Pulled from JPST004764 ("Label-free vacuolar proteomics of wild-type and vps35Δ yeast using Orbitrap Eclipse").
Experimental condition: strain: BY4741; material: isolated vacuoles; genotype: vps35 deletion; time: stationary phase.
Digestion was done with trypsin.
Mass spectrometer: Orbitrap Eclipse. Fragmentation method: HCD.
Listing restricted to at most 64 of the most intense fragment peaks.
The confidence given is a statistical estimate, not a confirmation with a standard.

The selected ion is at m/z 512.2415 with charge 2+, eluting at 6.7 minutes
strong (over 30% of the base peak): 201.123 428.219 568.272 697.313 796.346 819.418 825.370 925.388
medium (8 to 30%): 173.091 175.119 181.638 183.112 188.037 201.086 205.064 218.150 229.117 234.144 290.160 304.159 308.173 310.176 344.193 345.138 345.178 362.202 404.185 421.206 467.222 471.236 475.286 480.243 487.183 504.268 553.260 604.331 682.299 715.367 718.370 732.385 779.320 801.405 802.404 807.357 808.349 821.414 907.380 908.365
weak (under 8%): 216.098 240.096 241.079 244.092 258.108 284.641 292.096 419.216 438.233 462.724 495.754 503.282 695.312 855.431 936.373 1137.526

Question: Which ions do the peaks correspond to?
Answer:
ion	m/z
b2	205.064
y2	234.144
b3	292.096
y3-H2O	344.193
int SQE	345.138
y3-NH3	345.178
y3	362.202
y4	475.286
p-CH4SO++	480.243
y5	604.331
y6-NH3	715.367
y6	732.385
y7-H2O	801.405
y7	819.418

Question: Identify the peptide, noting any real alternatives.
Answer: GM[Oxidation]SQEIQSK [99%]
Likely co-fragmented peptide: AEQETYER, 2+, precursor 513.23. Ions: y1 175.119, b2 201.086, y2 304.159, y3 467.222, y4 568.272, y5 697.313, y6 825.370